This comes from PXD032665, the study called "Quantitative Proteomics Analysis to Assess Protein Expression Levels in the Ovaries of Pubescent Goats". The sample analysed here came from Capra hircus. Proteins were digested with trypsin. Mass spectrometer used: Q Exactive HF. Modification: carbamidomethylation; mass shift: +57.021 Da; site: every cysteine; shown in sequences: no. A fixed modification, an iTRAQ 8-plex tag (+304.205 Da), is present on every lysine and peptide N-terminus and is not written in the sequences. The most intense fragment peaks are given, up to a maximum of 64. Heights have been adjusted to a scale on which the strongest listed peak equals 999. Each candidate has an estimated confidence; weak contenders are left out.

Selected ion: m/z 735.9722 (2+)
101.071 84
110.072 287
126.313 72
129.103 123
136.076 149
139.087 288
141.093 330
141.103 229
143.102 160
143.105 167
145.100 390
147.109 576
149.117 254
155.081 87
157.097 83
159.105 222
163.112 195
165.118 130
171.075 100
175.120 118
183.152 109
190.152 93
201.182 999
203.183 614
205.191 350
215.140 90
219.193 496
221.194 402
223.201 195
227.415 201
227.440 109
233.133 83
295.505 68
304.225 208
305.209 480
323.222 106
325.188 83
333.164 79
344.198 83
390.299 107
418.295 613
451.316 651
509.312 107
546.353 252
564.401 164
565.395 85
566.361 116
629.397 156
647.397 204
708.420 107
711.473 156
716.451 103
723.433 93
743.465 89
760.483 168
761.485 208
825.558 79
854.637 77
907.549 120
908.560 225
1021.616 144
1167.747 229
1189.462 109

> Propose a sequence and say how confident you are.
LQTIFLK
Posterior probability: 99%

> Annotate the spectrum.
451.316 -> y1; 418.295 -> b1; 305.209 -> intact tag; 546.353 -> b2; 647.397 -> b3; 760.483 -> b4; 564.401 -> y2; 629.397 -> b3-H2O; 711.473 -> y3; 907.549 -> b5; 390.299 -> a1; 743.465 -> b4-NH3; 101.071 -> imm Q